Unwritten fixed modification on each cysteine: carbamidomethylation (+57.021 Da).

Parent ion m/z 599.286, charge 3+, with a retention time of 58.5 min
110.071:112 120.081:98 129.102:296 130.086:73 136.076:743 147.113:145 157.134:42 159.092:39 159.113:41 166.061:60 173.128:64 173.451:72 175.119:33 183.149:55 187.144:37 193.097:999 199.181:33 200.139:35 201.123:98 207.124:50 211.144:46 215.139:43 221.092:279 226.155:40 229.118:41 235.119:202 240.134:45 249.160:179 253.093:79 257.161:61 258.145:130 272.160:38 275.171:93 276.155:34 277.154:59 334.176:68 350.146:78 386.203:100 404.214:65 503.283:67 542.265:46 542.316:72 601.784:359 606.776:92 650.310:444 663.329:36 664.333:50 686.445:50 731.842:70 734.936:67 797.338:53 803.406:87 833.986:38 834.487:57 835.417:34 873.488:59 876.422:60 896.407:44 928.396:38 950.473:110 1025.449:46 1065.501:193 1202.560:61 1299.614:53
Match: GYLYPHDFGGWVEQK (near certain)
Explained intensity: 78%
Cleavages seen: 11 of 14
Protein: Replication-associated recombination protein A (SMUL_0120, A0AA86DWZ3)
Stretches of unproven order: G1-Y2, G9-W11
Marked peaks:
110.071 112 H immonium
120.081 98 F immonium
129.102 296 y1-H2O+
130.086 73 y1-NH3+
136.076 743 Y immonium
147.113 145 y1+
157.134 42 unassigned
159.092 39 W immonium
159.113 41 unassigned
166.061 60 unassigned
173.128 64 unassigned
173.451 72 unassigned
175.119 33 unassigned
183.149 55 unassigned
187.144 37 unassigned
193.097 999 a2+
199.181 33 unassigned
200.139 35 unassigned
201.123 98 VE-CO internal
207.124 50 PH-CO internal
211.144 46 unassigned
215.139 43 unassigned
221.092 279 b2+
226.155 40 unassigned
229.118 41 VE internal
235.119 202 PH internal
240.134 45 unassigned
249.160 179 YL-CO internal
253.093 79 HD internal
257.161 61 y2-H2O+
258.145 130 y2-NH3+
272.160 38 unassigned
275.171 93 y2+
276.155 34 unassigned
277.154 59 YL internal
334.176 68 b3+
350.146 78 PHD internal
386.203 100 y3-H2O+
404.214 65 y3+
503.283 67 y4+
542.265 46 unassigned
542.316 72 unassigned
601.784 359 y10++
606.776 92 unassigned
650.310 444 y11++
663.329 36 unassigned
664.333 50 unassigned
686.445 50 unassigned
731.842 70 y12++
734.936 67 unassigned
797.338 53 unassigned
803.406 87 y7+
833.986 38 unassigned
834.487 57 unassigned
835.417 34 unassigned
873.488 59 unassigned
876.422 60 unassigned
896.407 44 unassigned
928.396 38 unassigned
950.473 110 y8+
1025.449 46 unassigned
1065.501 193 y9+
1202.560 61 y10+
1299.614 53 y11+

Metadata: The study's record names Sulfurospirillum multivorans and Sulfurospirillum cavolei NBRC 109482. Sample conditions: material: cells; extract: crude extract, short SDS gel cleanup. Protein cleavage by trypsin. These are HCD spectra acquired on Orbitrap Fusion.